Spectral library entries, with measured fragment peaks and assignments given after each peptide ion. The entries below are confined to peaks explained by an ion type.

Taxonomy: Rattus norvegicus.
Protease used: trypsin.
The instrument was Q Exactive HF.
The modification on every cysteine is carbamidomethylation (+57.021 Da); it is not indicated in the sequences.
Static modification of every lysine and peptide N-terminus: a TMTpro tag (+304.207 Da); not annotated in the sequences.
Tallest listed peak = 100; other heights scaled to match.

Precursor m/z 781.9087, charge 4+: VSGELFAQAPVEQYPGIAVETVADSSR
120.0807	68	immonium F
136.0756	12	immonium Y
155.0814	8	internal-PG
169.1334	11	internal-PV-CO
175.1188	4	y1
197.1283	8	internal-PV
200.1028	7	internal-AQ
268.1656	7	internal-APV
326.1710	11	internal-PVE
339.2043	5	internal-PGIA
349.1828	15	y3
404.2827	7	b1
454.2295	17	internal-PVEQ
464.2098	8	y4
535.2468	20	y5
617.2927	13	y6-NH3
634.3152	12	y6
677.3788	47	b4
735.3632	25	y7
762.4681	4	a5
790.4627	100	b5
864.4053	33	y8
937.5314	41	b6
963.4737	21	y9
1008.5687	33	b7
1034.5109	29	y10
1136.6279	15	b8
1204.6165	7	y12
1207.6639	36	b9
1283.6559	6	y13-H2O
1301.6697	58	y13
1464.7332	9	y14
Assignment confidence: confident, 99%

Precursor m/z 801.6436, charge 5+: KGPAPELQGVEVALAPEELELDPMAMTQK
199.1076	4	internal-PE-CO
227.1025	9	internal-PE
300.1370	4	internal-PMA
305.2143	3	intact tag
356.1451	15	internal-PEE
451.3197	20	y1
469.2296	7	internal-PEEL
562.3516	5	y2-NH3
579.3791	11	y2
598.2726	9	internal-PEELE
680.4268	17	y3
711.3569	3	internal-PEELEL
737.5167	5	b1
811.4664	9	y4
882.5032	7	y5
934.6327	3	a4
962.6275	31	b4
1092.5829	4	y7-H2O
1110.5959	18	y7
1160.7255	3	a6
1188.7233	41	b6
1225.6226	4	y8
1273.8127	4	a7
1283.7975	3	b7-H2O
1301.8075	33	b7
1401.8730	3	a8
1429.8661	42	b8
1469.8683	5	b9-NH3
1486.8873	100	b9
1557.9602	9	a10
1585.9567	36	b10
1687.0033	4	a11
1697.9808	3	b11-NH3
1714.9976	76	b11
1814.0662	20	b12
1885.1038	21	b13
1998.1899	4	b14
Assignment confidence: confident, 99%